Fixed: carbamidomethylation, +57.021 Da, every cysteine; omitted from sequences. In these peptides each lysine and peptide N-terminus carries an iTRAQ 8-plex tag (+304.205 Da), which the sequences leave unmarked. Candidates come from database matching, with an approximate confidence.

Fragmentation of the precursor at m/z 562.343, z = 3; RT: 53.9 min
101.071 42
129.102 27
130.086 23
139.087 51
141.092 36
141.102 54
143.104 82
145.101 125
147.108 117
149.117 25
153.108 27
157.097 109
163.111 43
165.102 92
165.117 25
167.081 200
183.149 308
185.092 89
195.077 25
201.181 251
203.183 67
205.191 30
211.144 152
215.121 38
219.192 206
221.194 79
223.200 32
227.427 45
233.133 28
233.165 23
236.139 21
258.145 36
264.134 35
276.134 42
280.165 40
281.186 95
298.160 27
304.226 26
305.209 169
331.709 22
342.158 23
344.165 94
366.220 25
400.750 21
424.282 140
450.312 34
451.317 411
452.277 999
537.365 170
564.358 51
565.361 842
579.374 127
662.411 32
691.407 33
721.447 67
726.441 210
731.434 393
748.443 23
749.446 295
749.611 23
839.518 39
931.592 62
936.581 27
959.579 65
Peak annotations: y1 451.317, y2 579.374, y3 726.441, y4 839.518, y5 936.581, b1 452.277, b2 565.361, b3 662.411, b4 749.446, b6 959.579, b4-H2O 731.434, a1 424.282, a2 537.365, a4 721.447, a6 931.592, PS-CO internal 157.097, PS-H2O internal 167.081, LP-CO internal 183.149, PS internal 185.092, LP internal 211.144, FQ internal 276.134, Imm-Q 101.071, whole tag 305.209
Peptide call: FLPSPLFQK (99%)
Chemical formula: C68[13C]14H129N17[15N]2O18; Intensity explained: 70%; Bond coverage: 8 of 8; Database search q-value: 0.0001; Protein match: glutathione transferase (LOC108633298, A0A452FZT2); Position in protein: 216-224; Species: Capra hircus; Precursor neutral mass: 1684.007 Da; Order not fixed by the main ion series: none

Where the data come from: Sample organism: Capra hircus. Sample details: strain: Anhui white goat; material: ovary; itraq mix: prepubertal and pubertal ovaries. Protein digestion was performed with trypsin. The spectra were recorded on Q Exactive HF.